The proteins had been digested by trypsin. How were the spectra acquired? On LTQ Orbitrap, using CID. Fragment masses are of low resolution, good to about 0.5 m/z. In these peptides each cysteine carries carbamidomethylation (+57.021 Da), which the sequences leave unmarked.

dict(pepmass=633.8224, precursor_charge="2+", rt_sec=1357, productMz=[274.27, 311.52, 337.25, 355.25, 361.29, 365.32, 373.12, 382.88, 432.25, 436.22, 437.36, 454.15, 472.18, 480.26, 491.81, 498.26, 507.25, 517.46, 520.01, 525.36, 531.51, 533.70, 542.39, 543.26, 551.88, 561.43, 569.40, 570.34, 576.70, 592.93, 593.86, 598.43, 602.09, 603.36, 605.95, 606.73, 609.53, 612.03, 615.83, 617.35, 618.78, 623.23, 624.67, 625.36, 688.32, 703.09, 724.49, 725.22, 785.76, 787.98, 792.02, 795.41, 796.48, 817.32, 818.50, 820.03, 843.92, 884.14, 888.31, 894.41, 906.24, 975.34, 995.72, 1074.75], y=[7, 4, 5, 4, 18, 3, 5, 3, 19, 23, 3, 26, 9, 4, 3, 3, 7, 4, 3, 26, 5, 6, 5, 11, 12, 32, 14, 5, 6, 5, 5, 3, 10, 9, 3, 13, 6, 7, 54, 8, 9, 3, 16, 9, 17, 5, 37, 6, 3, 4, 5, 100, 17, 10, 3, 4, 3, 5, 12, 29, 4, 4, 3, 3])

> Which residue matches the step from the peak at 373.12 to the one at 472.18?
Spacing 99.06 -> valine (V), residue mass 99.07.

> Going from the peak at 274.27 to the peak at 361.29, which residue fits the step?
Difference 87.02, in line with serine (S) (residue mass 87.03).

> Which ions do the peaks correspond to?
y2 (274.27), y3 (361.29), y4 (432.25), y5 (561.43), y6 (724.49), y7 (795.41), y8 (894.41), y11++ (569.40), b4 (373.12), b5 (472.18), b6 (543.26), b4-H2O (355.25), b5-H2O (454.15), b6-H2O (525.36), b7-H2O (688.32), b8-H2O (817.32), b9-H2O (888.31), b10-H2O (975.34), precursor-H2O++ (624.67), y7 M+1 (796.48), b8-H2O M+1 (818.50)

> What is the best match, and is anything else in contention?
EAATVAYEASVR
Match confidence: near certain

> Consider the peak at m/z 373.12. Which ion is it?
The m/z 373.12 peak is b4, meaning the first 4 residues (EAAT), charge 1+.

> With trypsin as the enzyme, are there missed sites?
Zero.

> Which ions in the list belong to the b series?
b4, b5 and b6.

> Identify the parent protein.
Trypanosoma glutamic acid/alanine-rich protein domain-containing protein (Tb05.45E22.280, Q57Z47), residues 100 to 111.